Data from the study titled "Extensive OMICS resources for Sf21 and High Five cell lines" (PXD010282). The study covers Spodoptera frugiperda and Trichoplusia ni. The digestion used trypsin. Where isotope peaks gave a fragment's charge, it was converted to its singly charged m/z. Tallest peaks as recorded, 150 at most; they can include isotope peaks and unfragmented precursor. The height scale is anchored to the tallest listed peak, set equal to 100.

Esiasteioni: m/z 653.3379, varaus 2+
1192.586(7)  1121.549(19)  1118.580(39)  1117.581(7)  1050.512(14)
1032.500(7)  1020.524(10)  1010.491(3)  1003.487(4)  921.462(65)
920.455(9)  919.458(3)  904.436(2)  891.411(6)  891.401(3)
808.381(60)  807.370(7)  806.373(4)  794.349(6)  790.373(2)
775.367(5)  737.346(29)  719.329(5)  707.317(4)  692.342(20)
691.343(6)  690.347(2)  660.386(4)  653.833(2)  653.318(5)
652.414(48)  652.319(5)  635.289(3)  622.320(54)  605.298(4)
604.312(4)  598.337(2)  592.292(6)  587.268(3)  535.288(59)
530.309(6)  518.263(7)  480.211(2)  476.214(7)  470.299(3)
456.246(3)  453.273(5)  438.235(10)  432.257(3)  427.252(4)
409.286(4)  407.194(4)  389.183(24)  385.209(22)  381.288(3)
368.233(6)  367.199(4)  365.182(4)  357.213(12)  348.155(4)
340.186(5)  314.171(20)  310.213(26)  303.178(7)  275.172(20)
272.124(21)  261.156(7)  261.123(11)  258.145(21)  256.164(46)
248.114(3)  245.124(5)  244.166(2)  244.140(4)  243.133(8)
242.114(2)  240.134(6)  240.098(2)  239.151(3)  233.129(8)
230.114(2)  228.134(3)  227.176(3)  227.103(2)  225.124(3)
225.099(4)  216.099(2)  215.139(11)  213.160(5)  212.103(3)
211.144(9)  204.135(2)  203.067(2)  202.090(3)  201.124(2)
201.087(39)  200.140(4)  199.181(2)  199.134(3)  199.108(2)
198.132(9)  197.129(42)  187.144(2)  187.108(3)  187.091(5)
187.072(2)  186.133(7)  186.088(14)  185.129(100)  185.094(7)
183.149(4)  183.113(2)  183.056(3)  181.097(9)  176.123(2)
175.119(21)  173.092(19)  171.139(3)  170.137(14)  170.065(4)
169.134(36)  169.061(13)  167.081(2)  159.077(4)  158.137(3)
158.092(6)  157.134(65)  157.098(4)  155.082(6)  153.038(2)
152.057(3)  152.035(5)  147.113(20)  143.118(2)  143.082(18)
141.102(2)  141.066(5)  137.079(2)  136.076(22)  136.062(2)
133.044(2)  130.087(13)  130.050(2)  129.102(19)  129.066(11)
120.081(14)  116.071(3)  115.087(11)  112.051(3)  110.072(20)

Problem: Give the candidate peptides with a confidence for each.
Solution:
1. LAAELADSPYQK (99%)

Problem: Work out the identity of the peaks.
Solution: {"147.113": "y1", "275.172": "y2", "438.235": "y3", "535.288": "y4", "622.320": "y5", "737.346": "y6", "808.381": "y7", "921.462": "y8", "1050.512": "y9", "1121.549": "y10", "1192.586": "y11", "185.129": "b2", "256.164": "b3", "385.209": "b4", "129.102": "y1-H2O", "130.087": "y1-NH3", "258.145": "y2-NH3", "518.263": "y4-NH3", "604.312": "y5-H2O", "605.298": "y5-NH3", "719.329": "y6-H2O", "790.373": "y7-H2O", "904.436": "y8-NH3", "1032.500": "y9-H2O", "367.199": "b4-H2O", "157.134": "a2", "357.213": "a4", "115.087": "internal AA-CO", "143.082": "internal AA", "157.098": "internal SP-CO", "159.077": "internal AD-CO", "167.081": "internal SP-H2O", "173.092": "internal AE-CO", "185.094": "internal SP", "187.072": "internal AD", "201.087": "internal AE", "203.067": "internal DS", "215.139": "internal EL-CO", "225.124": "internal EL-H2O", "233.129": "internal PY-CO", "243.133": "internal EL", "261.123": "internal PY", "272.124": "internal AAE", "314.171": "internal AEL", "348.155": "internal SPY", "389.183": "internal PYQ", "476.214": "internal SPYQ", "136.076": "imm(Y)", "137.079": "imm(Y) isotope", "158.137": "a2 isotope", "186.133": "b2 isotope", "202.090": "internal AE isotope"}